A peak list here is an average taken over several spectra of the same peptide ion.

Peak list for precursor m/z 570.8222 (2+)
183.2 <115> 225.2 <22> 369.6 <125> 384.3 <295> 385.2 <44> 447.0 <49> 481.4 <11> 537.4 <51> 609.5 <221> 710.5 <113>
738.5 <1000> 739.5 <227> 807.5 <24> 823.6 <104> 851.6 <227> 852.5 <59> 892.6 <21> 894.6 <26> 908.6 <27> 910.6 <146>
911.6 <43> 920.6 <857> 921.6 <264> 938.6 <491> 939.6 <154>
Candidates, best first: {"RNIPAGELSLA": "very high, 99%"}
PTMs: none
Explained intensity: 77%
Bonds covered: 6 of 10
Ions assigned: 384.3 -> b_3 | 481.4 -> b_4 | 609.5 -> b_6 | 710.5 -> a_7 | 738.5 -> b_7 | 823.6 -> a_8 | 851.6 -> b_8 | 910.6 -> a_9 | 920.6 -> b_9-18 | 938.6 -> b_9 | 939.6 -> b_9 13C

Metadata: Source organism: Zea mays. These are HCD spectra. MS2 resolution: low (0.5 m/z tolerance).